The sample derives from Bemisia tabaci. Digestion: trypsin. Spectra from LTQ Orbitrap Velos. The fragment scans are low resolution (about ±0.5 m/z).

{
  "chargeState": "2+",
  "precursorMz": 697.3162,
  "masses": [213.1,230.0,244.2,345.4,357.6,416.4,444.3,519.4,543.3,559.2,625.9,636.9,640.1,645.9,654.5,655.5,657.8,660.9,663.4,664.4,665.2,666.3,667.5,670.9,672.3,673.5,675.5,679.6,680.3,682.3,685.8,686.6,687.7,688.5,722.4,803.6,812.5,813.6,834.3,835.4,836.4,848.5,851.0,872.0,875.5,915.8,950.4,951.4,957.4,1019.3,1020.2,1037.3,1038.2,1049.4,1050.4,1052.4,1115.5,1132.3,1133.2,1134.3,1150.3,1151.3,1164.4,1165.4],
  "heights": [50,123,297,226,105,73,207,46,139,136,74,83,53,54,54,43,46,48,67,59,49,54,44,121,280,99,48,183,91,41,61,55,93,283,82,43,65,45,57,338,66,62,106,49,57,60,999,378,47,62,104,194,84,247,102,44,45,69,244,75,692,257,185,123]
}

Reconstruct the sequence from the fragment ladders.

Precursor: m/z 697.3162; charge: 2+; neutral mass: 1392.618 Da.

Starting from water plus a proton (19.018), the y series reads from the C-terminus:
y2 244.2: +225.2 = perhaps K/Q + P (order unknown)
y4 543.3: +299.1 = perhaps L/I + W (order unknown)
y5 672.3: +129.0 = E
y6 835.4: +163.1 = Y
y7 950.4: +115.0 = D
y8 1049.4: +99.0 = V
y9 1164.4: +115.0 = D
Last y -> MH+ (whole peptide): 229.2 = perhaps D + N, or K/Q + T (order unknown)

Here is the b series, read from the N-terminus and starting from a proton (1.007):
b2 230.0: +229.0 = perhaps D + N, or K/Q + T (order unknown)
b4 444.3: +214.3 = perhaps D + V, or L/I + T (order unknown)
b5 559.2: +114.9 = D
b6 722.4: +163.2 = Y
b7 851.0: +128.6 = E
b8 1037.3: +186.3 = W
b9 1150.3: +113.0 = L/I
Beyond the last b ion, up to the whole peptide (MH+, less water): 225.3 = perhaps K/Q + P (order unknown)

Combined: [229.0 Da]DVDYEWL[225.2 Da]. These steps give only the mass of each gap. I and L are not distinguished.

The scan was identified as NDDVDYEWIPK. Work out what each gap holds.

229.0 = ND (calculated 229.070)
225.2 = PK (calculated 225.148)
Its calculated mass is 1392.620 Da, and the precursor gives 1392.618.

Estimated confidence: 99%
Peak labels: 950.4 y7+ | 1150.3 b9+ | 951.4 y7+ iso1 | 835.4 y6+ | 244.2 y2+ | 688.5 p-H2O++ | 672.3 y5+ | 1151.3 b9+ iso1 | 1049.4 y8+ | 444.3 b4+ | 1037.3 b8+ | 1164.4 y9+ | 543.3 y4+ | 559.2 b5+ | 230.0 b2+ | 1165.4 y9+ iso1 | 851.0 b7+ | 1020.2 b8-NH3+ | 1050.4 y8+ iso1 | 1038.2 b8+ iso1 | 722.4 b6+ | 1132.3 b9-H2O+ | 836.4 y6+ iso1 | 1019.3 b8-H2O+ | 834.3 b7-NH3+ | 213.1 b2-NH3+